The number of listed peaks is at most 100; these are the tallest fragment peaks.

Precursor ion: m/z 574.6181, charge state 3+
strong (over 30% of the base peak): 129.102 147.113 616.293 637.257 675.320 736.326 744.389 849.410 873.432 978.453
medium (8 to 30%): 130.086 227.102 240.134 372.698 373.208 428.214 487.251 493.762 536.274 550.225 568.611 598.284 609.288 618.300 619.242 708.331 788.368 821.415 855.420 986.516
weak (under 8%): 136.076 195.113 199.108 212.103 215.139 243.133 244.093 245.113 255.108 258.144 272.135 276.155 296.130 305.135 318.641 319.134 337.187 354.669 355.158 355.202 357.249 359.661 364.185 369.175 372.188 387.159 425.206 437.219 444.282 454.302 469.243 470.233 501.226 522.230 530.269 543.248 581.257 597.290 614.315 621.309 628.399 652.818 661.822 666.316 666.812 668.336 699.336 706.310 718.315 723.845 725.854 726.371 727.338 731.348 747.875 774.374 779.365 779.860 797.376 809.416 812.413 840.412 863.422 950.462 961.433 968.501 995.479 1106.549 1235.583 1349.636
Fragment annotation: 129.102 y1-H2O, 130.086 y1-NH3, 136.076 imm(Y), 147.113 y1, 199.108 internal PE-CO, 212.103 internal NP, 215.139 internal LE-CO, 227.102 internal PE, 243.133 internal LE, 244.093 internal EN, 255.108 b2-NH3, 258.144 y2-H2O, 272.135 b2, 276.155 y2, 319.134 b5++, 359.661 b6-H2O++, 364.185 y6-NH3++, 372.188 internal KEN, 372.698 y6++, 373.208 y3, 387.159 b3, 425.206 b7++, 428.214 y7-H2O++, 437.219 y7++, 469.243 y4-H2O, 487.251 y4, 493.762 y8++, 522.230 a4, 536.274 y13+++, 550.225 b4, 568.611 precursor-H2O+++, 598.284 y5-H2O, 609.288 b10-H2O++, 616.293 y5, 618.300 b10++, 619.242 b5-H2O, 637.257 b5, 666.316 b11-H2O++, 666.812 b11-NH3++, 675.320 b11++, 708.331 a6, 718.315 b6-H2O, 723.845 b12++, 725.854 y12++, 726.371 y6-H2O, 736.326 b6, 744.389 y6, 779.365 b13-H2O++, 779.860 b13-NH3++, 788.368 b13++, 821.415 a7, 849.410 b7, 855.420 y7-H2O, 873.432 y7, 950.462 a8, 961.433 b8-NH3, 968.501 y8-H2O, 978.453 b8, 986.516 y8, 1106.549 b9, 1235.583 b10, 1349.636 b11
Assignment: DRDYSVLEKENPEK
Match probability: 0.99
Formula: C73H116N20O28
Monoisotopic mass: 1720.8268 Da
Mass error: +3.3 ppm
Intensity explained: 88%
Protein match: E3 ubiquitin-protein ligase RBBP6 (RBBP6, Q7Z6E9)
Position in protein: 1405-1418
Protein's organism: Homo sapiens
Neutral mass: 1720.832 Da
Residues the ladder does not order: none

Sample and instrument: The origin of the sample is Homo sapiens. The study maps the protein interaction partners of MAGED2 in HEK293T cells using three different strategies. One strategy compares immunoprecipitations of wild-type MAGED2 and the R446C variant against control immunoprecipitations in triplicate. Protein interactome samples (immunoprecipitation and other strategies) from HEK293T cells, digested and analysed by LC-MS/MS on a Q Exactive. Sample conditions: strain: HEK293T; material: cells. Enzymatic digestion was performed using trypsin. Fragmented using HCD.